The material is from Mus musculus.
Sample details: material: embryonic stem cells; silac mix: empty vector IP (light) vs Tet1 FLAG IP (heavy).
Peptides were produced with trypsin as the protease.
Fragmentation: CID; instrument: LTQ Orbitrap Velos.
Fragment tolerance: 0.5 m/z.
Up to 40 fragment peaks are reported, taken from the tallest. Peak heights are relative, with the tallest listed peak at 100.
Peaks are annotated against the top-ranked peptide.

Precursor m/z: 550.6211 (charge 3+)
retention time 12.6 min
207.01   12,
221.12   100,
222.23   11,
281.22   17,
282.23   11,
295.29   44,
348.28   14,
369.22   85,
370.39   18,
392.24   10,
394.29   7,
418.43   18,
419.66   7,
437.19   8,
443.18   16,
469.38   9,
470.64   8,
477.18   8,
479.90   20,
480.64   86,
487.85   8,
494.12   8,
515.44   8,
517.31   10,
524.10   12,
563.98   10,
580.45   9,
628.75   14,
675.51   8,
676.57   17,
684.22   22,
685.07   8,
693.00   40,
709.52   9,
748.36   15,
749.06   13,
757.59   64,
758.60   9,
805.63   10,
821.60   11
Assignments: 418.43 (y3 +K[Label:13C(6)15N(2)]PR[Label:13C(6)15N(4)]); 676.57 (y5 +EE); 805.63 (y6 +E); 563.98 (y9++ +GQK[Label:13C(6)15N(2)]); 628.75 (y10++ +E); 693.00 (y11++ +E); 757.59 (y12++ +E); 709.52 (b6); 487.85 (b8++ +K[Label:13C(6)15N(2)]E); 394.29 (y6-H2O++)
Match: K[Label:13C(6)15N(2)]EEEGQK[Label:13C(6)15N(2)]EEEK[Label:13C(6)15N(2)]PR[Label:13C(6)15N(4)], probability 0.99
Modifications: a heavy SILAC label on K1, a heavy SILAC label on K7, a heavy SILAC label on K11 and a heavy SILAC label on R13
Calculated monoisotopic mass: 1648.8358 Da
Mass error: +3.4 ppm
Share of listed intensity explained: 24%
Cleavages seen: 8 of 12
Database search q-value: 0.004
Taxon: Mus musculus
Measured neutral mass: 1648.841 Da